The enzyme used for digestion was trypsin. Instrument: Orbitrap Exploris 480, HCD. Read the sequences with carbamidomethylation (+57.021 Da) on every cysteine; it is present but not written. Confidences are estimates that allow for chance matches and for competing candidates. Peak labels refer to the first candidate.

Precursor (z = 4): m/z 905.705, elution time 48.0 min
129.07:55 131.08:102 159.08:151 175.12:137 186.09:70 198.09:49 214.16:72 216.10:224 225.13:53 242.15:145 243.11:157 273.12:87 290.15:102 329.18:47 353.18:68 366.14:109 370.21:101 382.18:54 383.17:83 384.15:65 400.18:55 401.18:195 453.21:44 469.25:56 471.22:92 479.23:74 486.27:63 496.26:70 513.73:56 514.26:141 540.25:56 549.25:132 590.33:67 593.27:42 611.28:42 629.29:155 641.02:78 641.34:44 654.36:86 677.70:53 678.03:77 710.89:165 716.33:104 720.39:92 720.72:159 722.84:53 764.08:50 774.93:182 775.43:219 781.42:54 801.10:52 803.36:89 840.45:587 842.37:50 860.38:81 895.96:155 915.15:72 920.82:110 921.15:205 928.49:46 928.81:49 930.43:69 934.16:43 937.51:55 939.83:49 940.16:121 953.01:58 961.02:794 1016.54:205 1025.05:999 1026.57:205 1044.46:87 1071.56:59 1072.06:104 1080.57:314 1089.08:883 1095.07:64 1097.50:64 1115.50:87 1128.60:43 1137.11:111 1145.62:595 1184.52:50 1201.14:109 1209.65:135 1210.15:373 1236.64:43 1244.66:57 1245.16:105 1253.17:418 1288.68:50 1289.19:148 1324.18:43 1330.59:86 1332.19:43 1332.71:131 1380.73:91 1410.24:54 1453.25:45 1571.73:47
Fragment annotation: 1025.05 = y17++; 1089.08 = y18++; 961.02 = y16++; 1145.62 = y19++; 840.45 = y14++; 1253.17 = y21++; 1210.15 = y20++ isotope; 1080.57 = y18-NH3++; 216.10 = b3; 775.43 = y13++ isotope; 1016.54 = y17-NH3++; 921.15 = y24+++ isotope; 401.18 = b5; 774.93 = y13++; 710.89 = y12++; 243.11 = int. GGQ; 895.96 = y15-NH3++; 629.29 = b7; 159.08 = b2; 1289.19 = y22++ isotope; 242.15 = int. QL; 514.26 = b6; 175.12 = y1; 1209.65 = y20++; 940.16 = y25+++ isotope; 1137.11 = y19-NH3++; 920.82 = y24+++; 1201.14 = y20-NH3++; 1245.16 = y21-NH3++ isotope; 716.33 = b8; 131.08 = a2; 370.21 = int. QLQ; 471.22 = int. PSASQ; 1380.73 = y24++; 803.36 = b9; 273.12 = b4; 1044.46 = b12; 1115.50 = b13; 654.36 = y11++; 1330.59 = b15; 383.17 = b5-H2O; 860.38 = b10; 641.02 = y16+++; 214.16 = int. QL-CO; 496.26 = b6-H2O; 186.09 = int. GQ; 590.33 = y10++; 384.15 = b5-NH3; 1097.50 = b13-H2O; 486.27 = a6; 1244.66 = y21-NH3++; 937.51 = y8; 129.07 = int. AG; 781.42 = y7; 842.37 = b10-H2O; 764.08 = y19+++; 1288.68 = y22++; 1184.52 = b14-H2O; 198.09 = b3-H2O; 939.83 = y25+++; 329.18 = int. SQL; 1571.73 = b17; 1332.19 = y23++; 611.28 = b7-H2O
Hits:
1. SAGGQLN[Deamidated]SSGPSASQLQQLQMQLQLERQHAQAAR	98%
Mods: deamidation on N7
Elemental formula: C148H247N51O53S
Theoretical neutral mass: 3618.7921 Da
Explained intensity: 81%
Bond coverage: 25 of 33
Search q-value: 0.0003
Precursor neutral mass: 3618.791 Da
Residues whose order the peaks leave open: S1-A2, L19-Q20, L25-E26, Q28-A33